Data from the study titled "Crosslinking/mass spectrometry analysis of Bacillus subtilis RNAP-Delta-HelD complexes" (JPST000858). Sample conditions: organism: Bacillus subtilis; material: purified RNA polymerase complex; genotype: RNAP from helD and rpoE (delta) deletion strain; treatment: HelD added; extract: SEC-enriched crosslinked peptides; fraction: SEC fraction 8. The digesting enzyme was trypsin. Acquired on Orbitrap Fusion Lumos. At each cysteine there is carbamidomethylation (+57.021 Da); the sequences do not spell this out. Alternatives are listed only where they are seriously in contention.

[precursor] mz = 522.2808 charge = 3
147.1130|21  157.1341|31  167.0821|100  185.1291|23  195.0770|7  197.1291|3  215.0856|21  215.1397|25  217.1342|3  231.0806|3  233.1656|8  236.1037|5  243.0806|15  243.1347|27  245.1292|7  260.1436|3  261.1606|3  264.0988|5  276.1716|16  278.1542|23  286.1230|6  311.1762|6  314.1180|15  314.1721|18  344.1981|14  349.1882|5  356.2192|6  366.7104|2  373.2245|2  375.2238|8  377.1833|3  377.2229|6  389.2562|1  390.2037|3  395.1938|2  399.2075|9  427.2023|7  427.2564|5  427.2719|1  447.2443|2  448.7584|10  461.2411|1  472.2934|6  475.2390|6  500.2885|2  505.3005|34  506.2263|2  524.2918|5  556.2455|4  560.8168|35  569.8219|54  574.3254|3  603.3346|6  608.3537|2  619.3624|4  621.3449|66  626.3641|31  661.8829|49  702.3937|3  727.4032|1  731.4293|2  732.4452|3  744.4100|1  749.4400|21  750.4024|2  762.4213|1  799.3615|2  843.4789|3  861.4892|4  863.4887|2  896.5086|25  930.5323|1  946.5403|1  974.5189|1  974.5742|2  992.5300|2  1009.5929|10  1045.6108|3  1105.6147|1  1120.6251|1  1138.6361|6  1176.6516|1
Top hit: (pyro)-QMALELFKPFVMK 0.99
Elemental formula: C75H117N15O17S2; Calculated monoisotopic mass: 1563.8193 Da; Matched intensity: 78%; Cleavages seen: 12 of 12; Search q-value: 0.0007; Neutral mass: 1563.821 Da; Order not fixed by the main ion series: none
Identified fragments: 147.1130: y1; 278.1542: y2; 377.2229: y3; 524.2918: y4; 621.3449: y5; 311.1762: y5++; 749.4400: y6; 375.2238: y6++; 896.5086: y7; 448.7584: y7++; 1009.5929: y8; 505.3005: y8++; 1138.6361: y9; 569.8219: y9++; 626.3641: y10++; 661.8829: y11++; 727.4032: y12++; 243.0806: b2; 314.1180: b3; 427.2023: b4; 556.2455: b5; 260.1436: y2-H2O; 366.7104: y6-NH3++; 1120.6251: y9-H2O; 560.8168: y9-H2O++; 215.0856: a2; 286.1230: a3; 399.2075: a4; 157.1341: AL-CO internal; 185.1291: AL internal; 215.1397: LE-CO internal; 217.1342: PF-CO internal; 233.1656: LF-CO internal; 243.1347: LE internal; 245.1292: PF internal; 261.1606: LF internal; 276.1716: FK internal; 314.1721: ALE internal; 344.1981: PFV internal; 356.2192: LEL internal; 373.2245: FKP internal; 389.2562: LFK internal; 390.2037: ELF internal; 427.2564: ALEL internal; 472.2934: KPFV internal; 475.2390: PFVM internal